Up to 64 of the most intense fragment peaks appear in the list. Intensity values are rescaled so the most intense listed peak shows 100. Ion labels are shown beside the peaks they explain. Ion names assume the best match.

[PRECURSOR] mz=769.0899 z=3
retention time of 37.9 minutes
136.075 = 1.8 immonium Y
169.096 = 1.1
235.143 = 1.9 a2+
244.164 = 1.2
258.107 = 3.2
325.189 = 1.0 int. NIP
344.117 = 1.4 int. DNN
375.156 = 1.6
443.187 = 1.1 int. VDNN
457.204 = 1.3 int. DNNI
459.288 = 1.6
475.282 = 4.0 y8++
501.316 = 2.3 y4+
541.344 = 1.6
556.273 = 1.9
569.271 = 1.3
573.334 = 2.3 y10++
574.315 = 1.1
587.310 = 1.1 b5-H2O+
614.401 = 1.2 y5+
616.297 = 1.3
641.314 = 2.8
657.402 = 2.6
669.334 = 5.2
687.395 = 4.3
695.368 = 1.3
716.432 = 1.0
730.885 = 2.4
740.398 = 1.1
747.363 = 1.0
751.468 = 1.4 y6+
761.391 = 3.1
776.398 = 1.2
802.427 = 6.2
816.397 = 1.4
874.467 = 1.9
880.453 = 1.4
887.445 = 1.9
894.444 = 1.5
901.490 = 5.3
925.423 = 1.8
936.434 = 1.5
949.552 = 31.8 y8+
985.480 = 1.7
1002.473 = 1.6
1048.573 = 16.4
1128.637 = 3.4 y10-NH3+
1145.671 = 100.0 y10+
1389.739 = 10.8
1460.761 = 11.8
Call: VYQTLVDNNIPVPTHIIVNR
Estimated probability: 90%
Modifications: none; Calculated monoisotopic mass: 2304.2590 Da; Precursor mass error: -4.8 ppm; Cleavages seen: 5 of 19; Precursor neutral mass: 2304.248 Da

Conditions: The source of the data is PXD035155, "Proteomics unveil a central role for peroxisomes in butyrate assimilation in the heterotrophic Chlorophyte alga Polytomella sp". The sample material stems from Polytomella sp. SAG 198.80. Sample conditions: strain: SAG 198.80; material: cells; medium: HAP medium with acetate (1 gC/L); time: exponential growth phase. Digest: trypsin. Instrument = Q Exactive HF.